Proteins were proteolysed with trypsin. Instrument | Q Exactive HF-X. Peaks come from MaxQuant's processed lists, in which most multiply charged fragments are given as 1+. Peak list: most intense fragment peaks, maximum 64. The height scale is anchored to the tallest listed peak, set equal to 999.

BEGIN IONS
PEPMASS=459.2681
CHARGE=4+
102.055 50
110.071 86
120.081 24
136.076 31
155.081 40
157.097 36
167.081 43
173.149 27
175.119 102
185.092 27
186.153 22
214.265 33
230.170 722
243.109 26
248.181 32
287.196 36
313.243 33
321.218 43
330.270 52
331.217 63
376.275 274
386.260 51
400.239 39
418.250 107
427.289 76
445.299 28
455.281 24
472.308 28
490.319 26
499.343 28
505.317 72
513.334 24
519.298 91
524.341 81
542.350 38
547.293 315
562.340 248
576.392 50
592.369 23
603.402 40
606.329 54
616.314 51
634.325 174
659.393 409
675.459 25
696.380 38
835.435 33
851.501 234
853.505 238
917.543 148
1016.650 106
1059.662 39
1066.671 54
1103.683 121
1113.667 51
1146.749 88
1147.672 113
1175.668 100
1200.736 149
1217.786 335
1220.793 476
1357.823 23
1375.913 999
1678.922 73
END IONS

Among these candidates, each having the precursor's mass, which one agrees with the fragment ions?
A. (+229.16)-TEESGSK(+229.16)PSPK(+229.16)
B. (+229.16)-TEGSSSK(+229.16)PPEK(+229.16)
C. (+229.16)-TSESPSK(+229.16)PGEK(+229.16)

C, (+229.16)-TSESPSK(+229.16)PGEK(+229.16). Looking at matched b and y ions, we get 2 for A, 4 for B and 12 for C.

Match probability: 0.99
Annotation: y1 at 376.275, y2 at 505.317, y3 at 562.340, y4 at 659.393, y5 at 1016.650, y6 at 1103.683, y7 at 1200.736, b1 at 331.217, b2 at 418.250, b3 at 547.293, b4 at 634.325, b7 at 1175.668, b2-H2O at 400.239, b4-H2O at 616.314, a3 at 519.298, a4 at 606.329, a7 at 1147.672, int. PSK(+229.16)-H2O at 524.341, int. PSK(+229.16) at 542.350, E immonium at 102.055, cleaved tag at 230.170